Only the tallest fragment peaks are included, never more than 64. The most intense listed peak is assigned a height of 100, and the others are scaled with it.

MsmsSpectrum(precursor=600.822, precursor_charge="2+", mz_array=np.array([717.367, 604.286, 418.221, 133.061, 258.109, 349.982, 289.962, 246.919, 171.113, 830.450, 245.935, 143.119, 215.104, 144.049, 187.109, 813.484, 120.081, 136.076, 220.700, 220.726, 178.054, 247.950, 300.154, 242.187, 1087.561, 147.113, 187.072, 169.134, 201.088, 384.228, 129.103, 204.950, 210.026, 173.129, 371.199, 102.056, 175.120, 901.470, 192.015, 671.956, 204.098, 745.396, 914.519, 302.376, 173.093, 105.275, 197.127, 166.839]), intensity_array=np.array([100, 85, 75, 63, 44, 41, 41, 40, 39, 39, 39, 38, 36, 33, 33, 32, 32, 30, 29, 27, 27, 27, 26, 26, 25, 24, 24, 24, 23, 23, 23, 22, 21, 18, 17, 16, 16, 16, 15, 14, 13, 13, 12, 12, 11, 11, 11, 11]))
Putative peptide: LGEALLADGWR, probability 0.99
Mods: none
Chemical formula: C54H85N15O16
Monoisotopic mass: 1199.6299 Da
Share of listed intensity explained: 37%
Cleavages seen: 8 of 10
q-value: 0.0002
Assigned peaks: [(717.37, "y6"), (604.29, "y5"), (418.22, "y3"), (258.11, "internal GEA"), (171.11, "b2"), (830.45, "y7"), (143.12, "a2"), (300.15, "b3"), (1087.56, "y10"), (371.20, "b4"), (102.06, "imm E"), (175.12, "y1")]

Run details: Digestion was done with trypsin. The mass spectrometer was Orbitrap Fusion. Note that fragments of known charge are reported as if singly charged.